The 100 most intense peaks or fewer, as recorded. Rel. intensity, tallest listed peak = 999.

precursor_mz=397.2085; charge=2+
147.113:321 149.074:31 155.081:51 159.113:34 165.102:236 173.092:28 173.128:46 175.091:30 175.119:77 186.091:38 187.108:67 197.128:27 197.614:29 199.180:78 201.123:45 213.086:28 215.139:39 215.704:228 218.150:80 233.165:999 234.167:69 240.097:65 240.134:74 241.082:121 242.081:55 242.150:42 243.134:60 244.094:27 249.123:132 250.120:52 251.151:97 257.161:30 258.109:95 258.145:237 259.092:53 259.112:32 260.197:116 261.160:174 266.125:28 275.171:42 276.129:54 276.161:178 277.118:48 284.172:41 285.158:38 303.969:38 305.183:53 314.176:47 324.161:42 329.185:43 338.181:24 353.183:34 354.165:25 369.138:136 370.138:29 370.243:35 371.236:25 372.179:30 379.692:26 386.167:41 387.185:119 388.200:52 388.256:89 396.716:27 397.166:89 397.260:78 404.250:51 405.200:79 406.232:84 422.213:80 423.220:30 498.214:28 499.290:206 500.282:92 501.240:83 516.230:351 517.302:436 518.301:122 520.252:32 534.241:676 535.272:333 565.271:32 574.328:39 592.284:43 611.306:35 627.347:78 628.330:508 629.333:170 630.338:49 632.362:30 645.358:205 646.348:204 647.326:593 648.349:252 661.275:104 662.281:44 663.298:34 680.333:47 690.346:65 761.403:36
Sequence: FEELAGK (probable, 95%)
Chemical formula: C36H56N8O12 | Theoretical neutral mass: 792.4018 Da | Intensity explained: 25% | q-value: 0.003 | Source protein: tRNA (guanine(6)-N(2))-methyltransferase THUMP3 (THUMPD3, Q2T9W2) | Location: 118-124 | Cleavage: one end was not made by the enzyme
What each peak is: y1+ (147.113), y2-NH3+ (187.108), int LAG (242.150), a2+ (249.123), y3-H2O+ (257.161), y3-NH3+ (258.145), y3+ (275.171), b2+ (277.118), int EEL-H2O (354.165), y4-H2O+ (370.243), int EEL (372.179), precursor-H2O++ (388.200), y4+ (388.256), y5-H2O+ (499.290), b4-H2O+ (501.240), y5+ (517.302), y5+ M+1 (518.301), y6-H2O+ (628.330), y6-H2O+ M+1 (629.333), y6-H2O+ M+2 (630.338)

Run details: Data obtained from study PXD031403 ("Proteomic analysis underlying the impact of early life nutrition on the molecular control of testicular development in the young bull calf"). Sample: Bos taurus. The sample: material: testes parenchyma. Proteolysis was carried out with trypsin. Setup: Q Exactive, HCD.